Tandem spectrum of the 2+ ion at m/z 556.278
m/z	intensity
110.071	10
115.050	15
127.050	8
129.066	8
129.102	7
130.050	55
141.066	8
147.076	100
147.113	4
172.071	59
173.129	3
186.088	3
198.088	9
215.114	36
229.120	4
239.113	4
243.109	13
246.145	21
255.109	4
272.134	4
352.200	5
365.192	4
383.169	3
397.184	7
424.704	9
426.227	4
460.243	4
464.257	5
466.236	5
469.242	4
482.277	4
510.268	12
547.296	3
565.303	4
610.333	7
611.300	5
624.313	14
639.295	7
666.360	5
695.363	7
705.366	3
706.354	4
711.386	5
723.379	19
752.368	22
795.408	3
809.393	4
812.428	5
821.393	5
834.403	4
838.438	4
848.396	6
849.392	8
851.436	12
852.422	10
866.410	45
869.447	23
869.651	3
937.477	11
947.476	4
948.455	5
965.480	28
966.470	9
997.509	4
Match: NKGDSHLNVQ
Confidence: 0.95
Mods: none
Molecular formula: C45H74N16O17
Matched intensity: 47%
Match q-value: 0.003
Peptide ends: one end was not made by the enzyme
Order not shown by the fragments: K2-S5, H6-L7
Assigned peaks:
110.071  Imm-H
129.066  y1-H2O
130.050  y1-NH3
147.076  y1
229.120  y2-NH3
246.145  y2
365.192  HLN internal
397.184  b4-H2O
424.704  b8-H2O²⁺
610.333  y5
752.368  b7
848.396  b8-H2O
849.392  b8-NH3
866.410  b8
947.476  b9-H2O
948.455  b9-NH3
965.480  b9
997.509  y9

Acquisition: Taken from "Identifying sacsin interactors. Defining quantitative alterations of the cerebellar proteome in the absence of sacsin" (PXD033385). Species in the dataset: Homo sapiens and Mus musculus. Sample conditions: strain: C57BL/6; material: cerebellum; genotype: Sacs knockout; extract: whole tissue lysate (8 M urea); method: Orbitrap Exploris 480. Proteolysis was carried out with trypsin. Fragmentation was carried out by HCD.